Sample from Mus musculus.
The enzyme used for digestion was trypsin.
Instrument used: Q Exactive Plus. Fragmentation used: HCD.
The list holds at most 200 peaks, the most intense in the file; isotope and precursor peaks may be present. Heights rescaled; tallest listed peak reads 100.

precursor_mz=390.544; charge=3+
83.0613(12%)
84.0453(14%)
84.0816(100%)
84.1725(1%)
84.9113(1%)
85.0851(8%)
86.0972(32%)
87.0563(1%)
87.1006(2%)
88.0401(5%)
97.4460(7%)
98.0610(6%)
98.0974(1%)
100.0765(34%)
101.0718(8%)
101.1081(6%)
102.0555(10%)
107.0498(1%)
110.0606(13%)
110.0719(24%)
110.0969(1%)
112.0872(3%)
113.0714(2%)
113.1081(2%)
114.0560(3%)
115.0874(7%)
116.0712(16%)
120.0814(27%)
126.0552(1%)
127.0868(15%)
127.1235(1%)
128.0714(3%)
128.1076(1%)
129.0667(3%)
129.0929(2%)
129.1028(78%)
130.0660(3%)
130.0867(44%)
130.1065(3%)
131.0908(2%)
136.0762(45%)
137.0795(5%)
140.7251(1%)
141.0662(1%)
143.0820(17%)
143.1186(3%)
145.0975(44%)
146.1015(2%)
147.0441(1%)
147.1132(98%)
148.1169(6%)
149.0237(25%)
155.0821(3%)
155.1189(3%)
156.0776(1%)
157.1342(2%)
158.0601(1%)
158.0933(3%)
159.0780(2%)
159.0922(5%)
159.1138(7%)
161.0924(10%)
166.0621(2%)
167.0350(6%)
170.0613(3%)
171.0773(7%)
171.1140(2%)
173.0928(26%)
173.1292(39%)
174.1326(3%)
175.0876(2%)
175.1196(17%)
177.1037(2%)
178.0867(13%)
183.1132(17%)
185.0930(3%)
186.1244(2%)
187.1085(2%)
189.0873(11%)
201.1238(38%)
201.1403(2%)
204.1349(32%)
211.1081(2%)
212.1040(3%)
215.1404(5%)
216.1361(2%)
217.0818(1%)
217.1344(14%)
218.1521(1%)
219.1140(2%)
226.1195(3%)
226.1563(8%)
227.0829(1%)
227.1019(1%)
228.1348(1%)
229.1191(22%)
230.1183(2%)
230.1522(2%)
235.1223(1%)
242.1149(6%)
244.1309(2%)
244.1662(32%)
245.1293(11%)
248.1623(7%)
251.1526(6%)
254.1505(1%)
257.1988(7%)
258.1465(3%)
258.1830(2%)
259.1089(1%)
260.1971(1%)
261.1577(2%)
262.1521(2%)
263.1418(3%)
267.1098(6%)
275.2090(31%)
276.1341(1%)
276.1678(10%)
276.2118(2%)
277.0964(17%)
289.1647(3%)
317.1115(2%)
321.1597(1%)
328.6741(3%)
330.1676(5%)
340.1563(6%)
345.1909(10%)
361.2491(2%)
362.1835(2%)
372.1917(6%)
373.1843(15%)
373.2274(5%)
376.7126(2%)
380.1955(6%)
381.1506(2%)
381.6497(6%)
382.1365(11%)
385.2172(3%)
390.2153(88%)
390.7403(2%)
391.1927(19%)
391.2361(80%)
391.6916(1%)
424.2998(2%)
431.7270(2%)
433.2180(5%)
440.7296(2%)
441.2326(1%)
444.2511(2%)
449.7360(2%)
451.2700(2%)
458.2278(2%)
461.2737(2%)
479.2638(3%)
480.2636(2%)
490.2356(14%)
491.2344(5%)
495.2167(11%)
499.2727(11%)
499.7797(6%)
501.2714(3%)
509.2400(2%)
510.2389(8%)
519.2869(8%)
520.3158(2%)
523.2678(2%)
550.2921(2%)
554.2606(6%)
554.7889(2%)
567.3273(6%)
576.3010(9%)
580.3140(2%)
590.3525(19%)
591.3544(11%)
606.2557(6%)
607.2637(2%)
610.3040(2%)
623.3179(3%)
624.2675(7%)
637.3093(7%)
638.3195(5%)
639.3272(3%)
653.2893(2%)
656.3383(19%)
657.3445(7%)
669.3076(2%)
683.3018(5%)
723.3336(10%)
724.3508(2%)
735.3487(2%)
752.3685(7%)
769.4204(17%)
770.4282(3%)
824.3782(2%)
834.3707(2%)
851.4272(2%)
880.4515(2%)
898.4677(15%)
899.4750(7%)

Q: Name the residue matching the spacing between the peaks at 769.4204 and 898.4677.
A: The gap comes to 129.0473. The residue that fits is glutamate (E), residue mass 129.0426.

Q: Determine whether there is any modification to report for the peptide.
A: The answer is no.

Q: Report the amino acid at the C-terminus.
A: Lysine, K.

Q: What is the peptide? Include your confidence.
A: ATVELHEDKK
Certainty: firm, 99%

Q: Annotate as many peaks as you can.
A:
84.0453	immonium E-H2O
84.0816	immonium K-NH3
85.0851	immonium K-NH3 M+1
86.0972	immonium L/I
87.1006	immonium L/I M+1
88.0401	immonium D
101.1081	immonium K
102.0555	immonium E
110.0719	immonium H
129.1028	y1-H2O
130.0867	y1-NH3
130.1065	y1-H2O M+1
131.0908	y1-NH3 M+1
145.0975	a2
146.1015	a2 M+1
147.1132	y1
148.1169	y1 M+1
155.0821	b2-H2O
173.0928	b2
187.1085	y3-NH3++
244.1662	a3
254.1505	b3-H2O
257.1988	y2-H2O
258.1830	y2-NH3
275.2090	y2
276.2118	y2 M+1
328.6741	y5++
330.1676	int. TVE
362.1835	int. ELH-H2O
380.1955	int. ELH
382.1365	int. HED
385.2172	y6++
440.7296	y7-H2O++
441.2326	y7-H2O++ M+1
449.7360	y7++
479.2638	int. VELH
499.2727	y8++
501.2714	y4-H2O
509.2400	int. ELHE
519.2869	y4
656.3383	y5
657.3445	y5 M+1
769.4204	y6
770.4282	y6 M+1
880.4515	y7-H2O
898.4677	y7
899.4750	y7 M+1

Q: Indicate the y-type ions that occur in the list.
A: y1, y2, y4, y5, y6, y7 and y8.